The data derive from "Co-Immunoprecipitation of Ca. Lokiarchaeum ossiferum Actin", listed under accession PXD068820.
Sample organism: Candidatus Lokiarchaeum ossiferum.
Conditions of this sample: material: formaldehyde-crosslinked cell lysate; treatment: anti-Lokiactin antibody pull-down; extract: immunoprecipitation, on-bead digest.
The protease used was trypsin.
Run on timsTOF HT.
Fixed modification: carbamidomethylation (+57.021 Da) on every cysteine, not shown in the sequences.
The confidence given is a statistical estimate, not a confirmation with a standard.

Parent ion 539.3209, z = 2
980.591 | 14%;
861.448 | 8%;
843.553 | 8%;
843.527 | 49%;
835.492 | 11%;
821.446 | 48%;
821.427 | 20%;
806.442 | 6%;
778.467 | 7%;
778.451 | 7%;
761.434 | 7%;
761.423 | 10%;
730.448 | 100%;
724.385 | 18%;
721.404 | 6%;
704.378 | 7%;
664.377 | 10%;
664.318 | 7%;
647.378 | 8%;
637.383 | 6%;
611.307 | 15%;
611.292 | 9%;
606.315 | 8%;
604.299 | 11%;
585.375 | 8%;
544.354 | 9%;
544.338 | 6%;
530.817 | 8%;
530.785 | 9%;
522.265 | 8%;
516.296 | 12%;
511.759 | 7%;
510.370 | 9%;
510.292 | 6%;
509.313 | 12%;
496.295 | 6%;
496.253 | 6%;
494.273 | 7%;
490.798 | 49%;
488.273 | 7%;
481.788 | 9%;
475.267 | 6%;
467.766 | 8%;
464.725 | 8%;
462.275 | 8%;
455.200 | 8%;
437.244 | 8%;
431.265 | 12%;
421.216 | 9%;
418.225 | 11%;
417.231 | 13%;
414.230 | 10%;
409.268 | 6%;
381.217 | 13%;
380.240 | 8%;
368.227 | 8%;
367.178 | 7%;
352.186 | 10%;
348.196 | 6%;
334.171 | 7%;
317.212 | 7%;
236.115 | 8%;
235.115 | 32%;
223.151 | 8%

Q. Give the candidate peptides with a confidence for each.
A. PHISVINLGK - 0.98

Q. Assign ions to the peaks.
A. 235.12 is b2; 317.21 is y3; 381.22 is b7^2; 414.23 is y4-17; 417.23 is b4-18; 431.27 is y4; 481.79 is y9-18^2; 490.80 is y9^2; 516.30 is b5-18; 530.82 is p-17^2; 544.34 is y5; 647.38 is b6; 730.45 is y7; 761.43 is b7; 843.53 is y8; 980.59 is y9

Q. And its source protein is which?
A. TIR domain-containing protein (NEF87_000500, A0ABY6HL17), residues 480 to 489.

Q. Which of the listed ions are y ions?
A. y3, y4, y5, y7, y8 and y9.

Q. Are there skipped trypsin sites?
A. Zero.

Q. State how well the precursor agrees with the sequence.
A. m/z (calc) = 539.3244; error = -6.5 ppm.